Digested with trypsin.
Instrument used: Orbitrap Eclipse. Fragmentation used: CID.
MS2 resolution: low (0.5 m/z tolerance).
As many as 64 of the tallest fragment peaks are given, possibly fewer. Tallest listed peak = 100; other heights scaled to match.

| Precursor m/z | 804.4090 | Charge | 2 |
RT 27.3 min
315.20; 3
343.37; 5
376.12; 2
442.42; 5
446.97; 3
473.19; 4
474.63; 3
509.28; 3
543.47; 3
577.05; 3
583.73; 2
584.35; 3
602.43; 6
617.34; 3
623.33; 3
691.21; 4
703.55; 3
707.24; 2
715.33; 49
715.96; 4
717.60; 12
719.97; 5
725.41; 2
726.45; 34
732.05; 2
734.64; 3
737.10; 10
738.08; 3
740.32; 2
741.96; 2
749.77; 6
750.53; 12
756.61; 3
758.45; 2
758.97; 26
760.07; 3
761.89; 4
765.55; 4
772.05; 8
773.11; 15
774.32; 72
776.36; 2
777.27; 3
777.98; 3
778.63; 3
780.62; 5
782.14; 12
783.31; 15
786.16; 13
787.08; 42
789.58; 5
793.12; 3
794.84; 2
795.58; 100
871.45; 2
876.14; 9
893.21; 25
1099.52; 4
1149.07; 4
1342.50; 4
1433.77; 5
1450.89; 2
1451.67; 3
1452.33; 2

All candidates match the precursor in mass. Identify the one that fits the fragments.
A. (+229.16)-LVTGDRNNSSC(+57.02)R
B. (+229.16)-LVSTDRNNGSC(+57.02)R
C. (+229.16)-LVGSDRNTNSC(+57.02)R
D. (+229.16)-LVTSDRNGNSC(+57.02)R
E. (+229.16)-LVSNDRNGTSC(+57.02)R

(+229.16)-LVTGDRNNSSC(+57.02)R, labeled A.

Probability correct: 99%
Peak assignments:
795.58,prec-H2O++
715.33,b5
893.21,y7
717.60,b11++
737.10,y6
343.37,b1
442.42,b2
1433.77,b11
1099.52,b8
543.47,b3
509.28,y4
315.20,a1
738.08,y6 isotope
623.33,y5
871.45,b6
583.73,y10++